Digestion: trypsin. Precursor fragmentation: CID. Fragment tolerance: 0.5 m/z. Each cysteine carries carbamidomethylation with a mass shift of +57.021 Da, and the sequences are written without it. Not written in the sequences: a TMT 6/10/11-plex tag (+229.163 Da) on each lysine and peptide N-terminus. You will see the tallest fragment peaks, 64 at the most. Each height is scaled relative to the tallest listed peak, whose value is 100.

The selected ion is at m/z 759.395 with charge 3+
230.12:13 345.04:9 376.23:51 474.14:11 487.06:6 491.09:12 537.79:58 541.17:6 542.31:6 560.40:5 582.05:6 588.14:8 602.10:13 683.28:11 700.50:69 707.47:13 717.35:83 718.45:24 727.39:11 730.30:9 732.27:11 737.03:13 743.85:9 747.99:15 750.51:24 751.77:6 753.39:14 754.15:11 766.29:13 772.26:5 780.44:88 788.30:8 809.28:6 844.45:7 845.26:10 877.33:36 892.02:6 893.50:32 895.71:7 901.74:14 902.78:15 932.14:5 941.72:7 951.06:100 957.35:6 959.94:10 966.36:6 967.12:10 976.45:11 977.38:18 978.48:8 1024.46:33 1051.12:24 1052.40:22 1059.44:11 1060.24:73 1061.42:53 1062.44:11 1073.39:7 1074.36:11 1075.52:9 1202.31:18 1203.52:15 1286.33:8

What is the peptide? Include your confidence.
DENCEPVEKPEDK
Match probability: 0.99
Other candidates: none close

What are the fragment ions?
345.04 -> b1, 376.23 -> y1, 474.14 -> b2, 491.09 -> y2, 588.14 -> b3, 700.50 -> y8²⁺, 717.35 -> y4, 718.45 -> y4 M+1, 730.30 -> b4-H2O, 753.39 -> parent-H2O³⁺, 780.44 -> b9²⁺, 845.26 -> y10²⁺, 877.33 -> b5, 893.50 -> b11²⁺, 901.74 -> y11²⁺, 951.06 -> b12²⁺, 966.36 -> y12²⁺, 1073.39 -> b7, 1074.36 -> y5, 1075.52 -> y5 M+1, 1202.31 -> b8

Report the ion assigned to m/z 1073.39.
m/z 1073.39 is identified as b7, representing the first 7 residues (DENCEPV), charge 1+.

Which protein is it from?
Protein FAM114A2 (Fam114a2, Q8VE88, Mus musculus), residues 21 to 33.

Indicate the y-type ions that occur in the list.
y1, y2, y4, y5, y8, y10, y11 and y12.

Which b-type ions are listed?
b1, b2, b3, b5, b7, b8, b9, b11 and b12.